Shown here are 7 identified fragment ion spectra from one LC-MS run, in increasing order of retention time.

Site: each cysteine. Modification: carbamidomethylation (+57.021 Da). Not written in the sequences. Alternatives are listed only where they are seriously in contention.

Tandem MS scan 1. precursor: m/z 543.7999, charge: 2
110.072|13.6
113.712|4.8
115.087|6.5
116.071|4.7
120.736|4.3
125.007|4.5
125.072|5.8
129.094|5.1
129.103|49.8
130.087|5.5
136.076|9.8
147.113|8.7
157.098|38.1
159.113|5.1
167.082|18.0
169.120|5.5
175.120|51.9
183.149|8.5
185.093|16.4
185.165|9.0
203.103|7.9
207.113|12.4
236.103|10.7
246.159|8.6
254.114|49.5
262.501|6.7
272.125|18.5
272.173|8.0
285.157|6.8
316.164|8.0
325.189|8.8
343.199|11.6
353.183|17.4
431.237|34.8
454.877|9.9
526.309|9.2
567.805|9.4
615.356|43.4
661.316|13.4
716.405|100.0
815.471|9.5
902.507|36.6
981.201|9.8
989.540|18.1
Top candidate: PSSVTALGQAR
Reliability: 99%
Annotated peaks: y1 175.120; y2 246.159; y4 431.237; y6 615.356; y7 716.405; y8 815.471; y9 902.507; y10 989.540; b2 185.093; b3 272.125; b2-H2O 167.082; b3-H2O 254.114; b4-H2O 353.183; a2 157.098; int. TALG 343.199

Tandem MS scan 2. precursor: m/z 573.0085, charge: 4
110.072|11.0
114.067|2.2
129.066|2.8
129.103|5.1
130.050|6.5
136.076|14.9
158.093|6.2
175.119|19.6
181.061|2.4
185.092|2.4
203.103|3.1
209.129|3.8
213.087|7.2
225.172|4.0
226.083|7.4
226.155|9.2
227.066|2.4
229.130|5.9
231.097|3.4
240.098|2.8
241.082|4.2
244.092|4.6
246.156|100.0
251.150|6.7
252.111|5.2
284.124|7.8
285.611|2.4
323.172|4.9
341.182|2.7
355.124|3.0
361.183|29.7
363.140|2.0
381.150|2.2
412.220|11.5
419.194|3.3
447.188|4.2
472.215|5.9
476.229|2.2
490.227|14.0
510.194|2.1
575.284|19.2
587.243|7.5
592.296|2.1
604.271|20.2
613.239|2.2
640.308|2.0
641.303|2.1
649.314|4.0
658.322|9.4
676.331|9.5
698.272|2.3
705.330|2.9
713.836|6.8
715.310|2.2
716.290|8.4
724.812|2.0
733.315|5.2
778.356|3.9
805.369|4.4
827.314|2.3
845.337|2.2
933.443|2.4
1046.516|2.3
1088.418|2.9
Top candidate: KPDAYTEQLHNEEENEDAR isolated at M+1
Reliability: 90%
Annotated peaks: y1 175.119; y2 246.156; y3 361.183; y4 490.227; y5 604.271; y6 733.315; b2 226.155; b3 341.182; b4 412.220; b5 575.284; b6 676.331; b7 805.369; b9 1046.516; b10 2+ 592.296; b11 2+ 649.314; b12 2+ 713.836; b12 3+ 476.229; b13 2+ 778.356; y1-NH3 158.093; y2-NH3 229.130; y4-H2O 472.215; y5-NH3 587.243; y6-NH3 716.290; y7-NH3 845.337; y9-NH3 1088.418; y10-NH3 2+ 613.239; b2-NH3 209.129; b3-H2O 323.172; b6-H2O 658.322; b11-H2O 2+ 640.308; int. PD-CO 185.092; int. TE-CO 203.103; int. PD 213.087; int. NE-H2O 226.083; int. TE 231.097; int. NE 244.092; int. LH 251.150; int. HN 252.111; int. PDA 284.124; int. HNE-H2O 363.140; int. HNE 381.150; int. PDAY 447.188; int. HNEE 510.194; Imm-H 110.072; Imm-Y 136.076

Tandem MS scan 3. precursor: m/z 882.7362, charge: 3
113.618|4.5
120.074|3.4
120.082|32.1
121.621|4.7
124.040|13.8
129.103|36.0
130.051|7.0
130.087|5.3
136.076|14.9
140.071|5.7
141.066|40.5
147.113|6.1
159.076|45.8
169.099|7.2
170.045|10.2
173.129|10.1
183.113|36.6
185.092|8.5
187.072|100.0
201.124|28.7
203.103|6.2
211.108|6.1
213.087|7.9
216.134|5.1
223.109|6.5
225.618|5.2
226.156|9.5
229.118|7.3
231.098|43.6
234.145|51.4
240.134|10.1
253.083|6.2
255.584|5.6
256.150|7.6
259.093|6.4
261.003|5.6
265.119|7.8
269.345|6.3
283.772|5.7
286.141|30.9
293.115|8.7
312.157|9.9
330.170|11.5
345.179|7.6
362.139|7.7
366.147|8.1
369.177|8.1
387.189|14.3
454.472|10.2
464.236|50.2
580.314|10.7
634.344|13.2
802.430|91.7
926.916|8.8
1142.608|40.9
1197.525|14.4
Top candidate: GEVTEMFSYEESNPKDPAAVTESK isolated at M+1
Reliability: 85%
Alternative assignments: none of these, 15%
Annotated peaks: y1 147.113; y2 234.145; y4 464.236; y6 634.344; y8 802.430; y11 1142.608; b2 187.072; b3 286.141; b4 387.189; y1-H2O 129.103; y1-NH3 130.087; y2-H2O 216.134; y3-H2O 345.179; b4-H2O 369.177; b22-H2O 2+ 1197.525; a2 159.076; int. PA 169.099; int. VT-CO 173.129; int. VT-H2O 183.113; int. DP-CO 185.092; int. VT 201.124; int. TE-CO 203.103; int. EV-H2O 211.108; int. DP 213.087; int. PK 226.156; int. EV 229.118; int. TE 231.098; int. PAA 240.134; int. EE 259.093; int. YE-CO 265.119; int. YE 293.115; int. EVT-H2O 312.157; int. EVT 330.170; int. TEM 362.139; int. MFS 366.147; int. PKDPAA 580.314; Imm-F 120.082; Imm-Y 136.076

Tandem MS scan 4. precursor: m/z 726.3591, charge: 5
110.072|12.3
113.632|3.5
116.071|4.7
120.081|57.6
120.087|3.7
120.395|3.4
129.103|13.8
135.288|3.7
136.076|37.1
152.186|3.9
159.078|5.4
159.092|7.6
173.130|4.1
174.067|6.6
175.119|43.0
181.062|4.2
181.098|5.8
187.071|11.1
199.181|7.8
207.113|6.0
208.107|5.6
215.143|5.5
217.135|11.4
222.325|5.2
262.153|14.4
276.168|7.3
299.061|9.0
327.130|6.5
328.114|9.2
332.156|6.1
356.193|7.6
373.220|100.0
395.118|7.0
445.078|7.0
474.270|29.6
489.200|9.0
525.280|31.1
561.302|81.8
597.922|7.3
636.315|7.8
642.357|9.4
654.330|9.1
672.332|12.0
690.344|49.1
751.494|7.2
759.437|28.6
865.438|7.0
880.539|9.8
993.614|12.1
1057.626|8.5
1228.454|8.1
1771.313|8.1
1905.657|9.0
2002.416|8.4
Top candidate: LLRPSLAELHDELEKEPFEDGFANGEESTPTR isolated at M+1
Reliability: 90%
Annotated peaks: y1 175.119; y2 276.168; y3 373.220; y4 474.270; y5 561.302; y6 690.344; b7 751.494; b9 993.614; y3-NH3 356.193; y6-H2O 672.332; a2 199.181; int. GE-CO 159.078; int. GE 187.071; int. PFED 489.200; Imm-H 110.072; Imm-F 120.081

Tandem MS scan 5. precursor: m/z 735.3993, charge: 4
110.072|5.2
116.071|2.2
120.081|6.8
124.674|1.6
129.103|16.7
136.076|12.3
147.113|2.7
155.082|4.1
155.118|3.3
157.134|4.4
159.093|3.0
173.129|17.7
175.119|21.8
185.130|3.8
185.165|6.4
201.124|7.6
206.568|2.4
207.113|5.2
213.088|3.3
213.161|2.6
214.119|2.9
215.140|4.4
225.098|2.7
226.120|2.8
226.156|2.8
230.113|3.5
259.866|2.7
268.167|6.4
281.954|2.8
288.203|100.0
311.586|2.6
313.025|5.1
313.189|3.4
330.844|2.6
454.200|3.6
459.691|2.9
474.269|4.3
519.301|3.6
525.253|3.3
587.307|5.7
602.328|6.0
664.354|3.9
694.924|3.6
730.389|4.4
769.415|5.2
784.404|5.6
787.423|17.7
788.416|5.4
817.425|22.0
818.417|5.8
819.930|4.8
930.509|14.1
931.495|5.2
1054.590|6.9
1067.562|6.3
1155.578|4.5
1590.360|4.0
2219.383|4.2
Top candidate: LSKEETVLATVQALQTASHLSQQADLR isolated at M+1
Reliability: 90%
Annotated peaks: y1 175.119; y2 288.203; y4 474.269; y5 602.328; y6 730.389; y7 817.425; y8 930.509; y9 1067.562; y15 2+ 819.930; b2 201.124; b5 587.307; b7 787.423; b7-H2O 769.415; b10-H2O 1054.590; a2 173.129; int. LA-CO 157.134; int. LA 185.130; int. VL-CO 185.165; int. VL 213.161; int. SH 225.098; int. QT 230.113; int. QAL 313.189; Imm-H 110.072

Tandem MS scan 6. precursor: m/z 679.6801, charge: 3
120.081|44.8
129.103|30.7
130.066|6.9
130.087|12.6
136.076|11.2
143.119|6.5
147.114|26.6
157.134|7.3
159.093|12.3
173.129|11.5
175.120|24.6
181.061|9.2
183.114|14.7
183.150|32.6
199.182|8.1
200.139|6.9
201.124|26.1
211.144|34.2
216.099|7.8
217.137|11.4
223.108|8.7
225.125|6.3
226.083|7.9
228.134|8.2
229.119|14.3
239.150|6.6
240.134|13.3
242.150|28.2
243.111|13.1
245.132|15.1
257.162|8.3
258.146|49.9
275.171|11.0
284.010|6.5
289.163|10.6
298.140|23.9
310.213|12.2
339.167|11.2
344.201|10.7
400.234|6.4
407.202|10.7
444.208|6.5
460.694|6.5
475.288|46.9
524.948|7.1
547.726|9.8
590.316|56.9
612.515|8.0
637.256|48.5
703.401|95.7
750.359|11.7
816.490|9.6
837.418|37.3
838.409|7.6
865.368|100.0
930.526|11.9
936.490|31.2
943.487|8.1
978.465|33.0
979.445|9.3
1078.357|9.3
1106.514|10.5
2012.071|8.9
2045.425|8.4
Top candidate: SYRDDIDLQNLIDSLQK isolated at M+1
Reliability: 90%
Annotated peaks: y1 147.114; y2 275.171; y4 475.288; y5 590.316; y6 703.401; y7 816.490; y8 930.526; b3 407.202; b5 637.256; b7 865.368; b8 978.465; b9 1106.514; y1-H2O 129.103; y1-NH3 130.087; y2-H2O 257.162; y2-NH3 258.146; y7-NH3 2+ 400.234; a2 223.108; int. SL-CO 173.129; int. SL-H2O 183.114; int. NL-CO 200.139; int. SL 201.124; int. NL 228.134; int. DI 229.119; int. LQ 242.150; int. QN 243.111; int. DSLQ 444.208; Imm-Y 136.076

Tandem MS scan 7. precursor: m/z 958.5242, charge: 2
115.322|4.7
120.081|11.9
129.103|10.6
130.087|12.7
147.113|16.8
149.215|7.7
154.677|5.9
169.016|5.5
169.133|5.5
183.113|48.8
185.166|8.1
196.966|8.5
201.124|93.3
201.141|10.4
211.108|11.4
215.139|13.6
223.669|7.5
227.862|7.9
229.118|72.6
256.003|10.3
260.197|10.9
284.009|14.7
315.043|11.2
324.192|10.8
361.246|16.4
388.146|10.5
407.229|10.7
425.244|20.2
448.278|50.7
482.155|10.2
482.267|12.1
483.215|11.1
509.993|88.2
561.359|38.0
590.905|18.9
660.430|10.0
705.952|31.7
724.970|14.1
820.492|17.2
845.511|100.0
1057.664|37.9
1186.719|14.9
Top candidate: EVLTGNDEVIGQVLSTLK isolated at M+1
Reliability: 90%
Annotated peaks: y1 147.113; y2 260.197; y3 361.246; y4 448.278; y5 561.359; y6 660.430; y8 845.511; y10 1057.664; y11 1186.719; b2 229.118; y1-H2O 129.103; y1-NH3 130.087; b2-H2O 211.108; b3-H2O 324.192; b4-H2O 425.244; b5-H2O 482.267; a2 201.124; int. LT 215.139; int. TGND 388.146

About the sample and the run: The specimen is from Homo sapiens. The protease here was trypsin. Precursors were fragmented using HCD.